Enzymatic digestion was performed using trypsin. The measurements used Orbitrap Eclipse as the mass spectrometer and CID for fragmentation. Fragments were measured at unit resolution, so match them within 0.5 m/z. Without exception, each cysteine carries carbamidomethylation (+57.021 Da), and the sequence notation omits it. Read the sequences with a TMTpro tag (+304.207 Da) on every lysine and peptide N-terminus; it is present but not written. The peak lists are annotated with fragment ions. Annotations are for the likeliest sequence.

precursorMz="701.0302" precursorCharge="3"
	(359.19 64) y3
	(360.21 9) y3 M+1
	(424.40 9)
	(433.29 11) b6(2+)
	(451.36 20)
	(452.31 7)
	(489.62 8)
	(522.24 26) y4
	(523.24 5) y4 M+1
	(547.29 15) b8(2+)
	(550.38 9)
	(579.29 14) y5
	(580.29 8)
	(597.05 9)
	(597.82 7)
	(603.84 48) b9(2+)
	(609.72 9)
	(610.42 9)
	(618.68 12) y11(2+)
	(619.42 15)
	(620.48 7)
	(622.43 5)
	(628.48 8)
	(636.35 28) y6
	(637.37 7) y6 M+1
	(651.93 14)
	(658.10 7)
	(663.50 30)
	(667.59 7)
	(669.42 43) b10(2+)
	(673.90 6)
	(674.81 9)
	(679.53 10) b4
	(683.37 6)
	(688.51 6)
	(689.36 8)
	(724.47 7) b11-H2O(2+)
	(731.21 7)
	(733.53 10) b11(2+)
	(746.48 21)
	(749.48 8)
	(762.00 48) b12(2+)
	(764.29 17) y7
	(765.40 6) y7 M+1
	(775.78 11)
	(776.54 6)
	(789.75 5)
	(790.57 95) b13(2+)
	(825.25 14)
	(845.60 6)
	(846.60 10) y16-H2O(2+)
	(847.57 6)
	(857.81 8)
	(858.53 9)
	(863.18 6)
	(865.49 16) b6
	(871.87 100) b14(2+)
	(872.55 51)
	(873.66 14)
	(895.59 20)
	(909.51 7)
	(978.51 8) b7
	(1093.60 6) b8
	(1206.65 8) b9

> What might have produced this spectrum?
SGMVSVLDLMQGGYPSR
Reliability: 99%

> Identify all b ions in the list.
b4, b6, b7, b8, b9, b10, b11, b12, b13 and b14.